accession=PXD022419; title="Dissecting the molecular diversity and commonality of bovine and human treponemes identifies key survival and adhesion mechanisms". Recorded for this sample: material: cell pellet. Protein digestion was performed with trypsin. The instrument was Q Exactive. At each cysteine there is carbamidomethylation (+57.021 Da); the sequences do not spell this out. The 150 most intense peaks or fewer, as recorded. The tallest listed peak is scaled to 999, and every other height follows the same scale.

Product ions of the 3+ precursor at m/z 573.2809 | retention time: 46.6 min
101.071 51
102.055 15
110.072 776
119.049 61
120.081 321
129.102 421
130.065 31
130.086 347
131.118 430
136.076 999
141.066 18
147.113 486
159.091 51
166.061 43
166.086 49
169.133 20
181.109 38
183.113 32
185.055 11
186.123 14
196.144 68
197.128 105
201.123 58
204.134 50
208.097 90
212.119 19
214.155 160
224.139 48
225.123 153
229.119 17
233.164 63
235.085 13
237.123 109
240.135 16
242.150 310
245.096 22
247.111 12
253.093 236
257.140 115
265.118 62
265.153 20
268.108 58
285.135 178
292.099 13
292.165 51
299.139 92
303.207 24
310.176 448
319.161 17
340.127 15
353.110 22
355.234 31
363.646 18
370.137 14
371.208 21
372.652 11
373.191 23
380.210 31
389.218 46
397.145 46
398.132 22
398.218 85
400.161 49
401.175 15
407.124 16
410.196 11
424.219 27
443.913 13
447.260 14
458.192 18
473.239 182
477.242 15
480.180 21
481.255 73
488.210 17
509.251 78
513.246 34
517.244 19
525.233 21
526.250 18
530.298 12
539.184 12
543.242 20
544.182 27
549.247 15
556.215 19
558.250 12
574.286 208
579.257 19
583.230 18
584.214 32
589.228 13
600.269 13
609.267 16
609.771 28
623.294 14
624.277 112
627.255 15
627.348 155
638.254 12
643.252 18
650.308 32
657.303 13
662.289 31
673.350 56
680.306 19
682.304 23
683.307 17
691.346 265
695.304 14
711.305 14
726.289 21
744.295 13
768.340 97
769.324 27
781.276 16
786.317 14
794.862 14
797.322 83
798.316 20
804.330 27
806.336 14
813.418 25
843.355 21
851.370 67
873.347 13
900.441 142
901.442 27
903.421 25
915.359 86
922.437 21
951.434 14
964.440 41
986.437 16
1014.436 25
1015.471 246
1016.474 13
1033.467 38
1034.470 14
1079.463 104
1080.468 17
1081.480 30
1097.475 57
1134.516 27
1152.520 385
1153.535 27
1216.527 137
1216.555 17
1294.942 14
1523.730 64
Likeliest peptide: IQLFHDSGM(+15.99)VTYYK, 0.99
Mods: oxidation on M9
Chemical formula: C79H116N18O23S
Mass error: +1.6 ppm
Bonds covered: 9 of 13
Precursor neutral mass: 1716.821 Da
Explained peaks: [(101.07, "Q immonium"), (110.07, "H immonium"), (120.08, "F immonium"), (129.10, "y1-H2O"), (130.09, "y1-NH3"), (136.08, "Y immonium"), (147.11, "y1"), (183.11, "internal VT-H2O"), (201.12, "internal VT"), (214.16, "a2"), (224.14, "b2-H2O"), (225.12, "b2-NH3"), (237.12, "y3++"), (242.15, "b2"), (247.11, "internal M(+15.99)V"), (253.09, "internal HD"), (257.14, "internal FH-CO"), (265.12, "internal TY"), (285.14, "internal FH"), (292.17, "y2-H2O"), (310.18, "y2"), (340.13, "internal HDS"), (355.23, "b3"), (389.22, "internal QLF"), (397.15, "internal HDSG"), (398.22, "internal LFH"), (400.16, "internal FHD"), (407.12, "internal DSGM(+15.99)"), (473.24, "y3"), (513.25, "internal LFHD"), (623.29, "b11++"), (650.31, "y11-CH4SO++"), (673.35, "y5"), (682.30, "y11++"), (813.42, "y7-CH4SO"), (900.44, "y8-CH4SO"), (901.44, "y8-CH4SO isotope"), (964.44, "y8"), (1015.47, "y9-CH4SO"), (1016.47, "y9-CH4SO isotope"), (1079.46, "y9"), (1080.47, "y9 isotope"), (1216.53, "y10")]